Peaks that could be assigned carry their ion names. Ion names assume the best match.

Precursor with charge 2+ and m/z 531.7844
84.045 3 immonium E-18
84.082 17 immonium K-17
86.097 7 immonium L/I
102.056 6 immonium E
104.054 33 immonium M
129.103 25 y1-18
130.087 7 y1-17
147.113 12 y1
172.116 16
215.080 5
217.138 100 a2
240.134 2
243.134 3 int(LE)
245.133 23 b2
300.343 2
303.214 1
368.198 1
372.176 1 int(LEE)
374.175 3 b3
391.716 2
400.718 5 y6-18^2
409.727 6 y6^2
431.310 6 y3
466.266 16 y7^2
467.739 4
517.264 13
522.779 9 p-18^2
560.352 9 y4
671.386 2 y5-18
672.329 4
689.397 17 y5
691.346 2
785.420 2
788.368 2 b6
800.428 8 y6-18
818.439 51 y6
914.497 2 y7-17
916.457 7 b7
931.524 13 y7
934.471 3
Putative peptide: MLEEERKK, probability 0.99
Elemental formula: C44H79N13O15S | Theoretical neutral mass: 1061.5539 Da | Explained intensity: 87% | Bonds covered: 7 of 7 | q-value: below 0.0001 | Source protein: Probable ATP-dependent RNA helicase DDX23 (Ddx23, D3Z0M9) | Residues: 186-193 | Species: Mus musculus | Precursor neutral mass: 1061.554 Da

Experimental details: The sample was sourced from Mus musculus. Recorded for this sample: material: nuclear extract; extract: GFP-trap immunoprecipitate. Proteins were subjected to digestion with trypsin. These are HCD spectra acquired on Q Exactive HF-X.